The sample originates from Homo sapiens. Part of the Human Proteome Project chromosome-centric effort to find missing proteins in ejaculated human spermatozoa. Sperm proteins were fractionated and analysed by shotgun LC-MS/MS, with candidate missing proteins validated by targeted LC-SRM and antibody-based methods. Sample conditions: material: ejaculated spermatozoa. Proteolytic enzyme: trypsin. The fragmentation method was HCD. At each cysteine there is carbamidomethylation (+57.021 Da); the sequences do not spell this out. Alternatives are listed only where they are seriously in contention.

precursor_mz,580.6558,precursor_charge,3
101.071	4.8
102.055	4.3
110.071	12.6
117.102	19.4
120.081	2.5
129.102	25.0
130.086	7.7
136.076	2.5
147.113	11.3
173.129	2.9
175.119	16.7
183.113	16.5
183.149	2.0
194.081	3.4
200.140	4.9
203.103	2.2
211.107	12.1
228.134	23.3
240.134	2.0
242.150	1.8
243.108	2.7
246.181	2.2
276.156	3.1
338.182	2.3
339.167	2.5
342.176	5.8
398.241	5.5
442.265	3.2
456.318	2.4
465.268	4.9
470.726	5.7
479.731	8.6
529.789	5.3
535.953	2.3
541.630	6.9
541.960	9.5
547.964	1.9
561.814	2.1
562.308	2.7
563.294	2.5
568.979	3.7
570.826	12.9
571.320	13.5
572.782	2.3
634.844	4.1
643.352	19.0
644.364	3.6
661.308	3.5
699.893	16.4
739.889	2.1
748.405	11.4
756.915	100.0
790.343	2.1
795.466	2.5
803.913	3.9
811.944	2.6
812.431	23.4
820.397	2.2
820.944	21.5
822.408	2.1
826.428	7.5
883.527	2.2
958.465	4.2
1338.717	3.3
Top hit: VQNLQVERENVQKR, confident, 99%
PTMs: none
Elemental formula: C72H126N26O24
Calculated monoisotopic mass: 1738.9438 Da
Precursor mass error: +1.0 ppm
Matched intensity: 54%
Protein: Calmin (CLMN, Q96JQ2)
Residues: 23-36
Species: Homo sapiens
Measured neutral mass: 1738.946 Da
Fragment matches: y12++ = 756.92, y13-NH3++ = 812.43, b2 = 228.13, y13++ = 820.94, y10++ = 643.35, y1 = 175.12, y11++ = 699.89, b2-NH3 = 211.11, y12-NH3++ = 748.41, b3 = 342.18, y8++ = 529.79, y7++ = 465.27, a2 = 200.14, imm. Q = 101.07, imm. E = 102.06, y10-NH3++ = 634.84, int(QN) = 243.11, y13-H2O++ = 811.94, int(LQ) = 242.15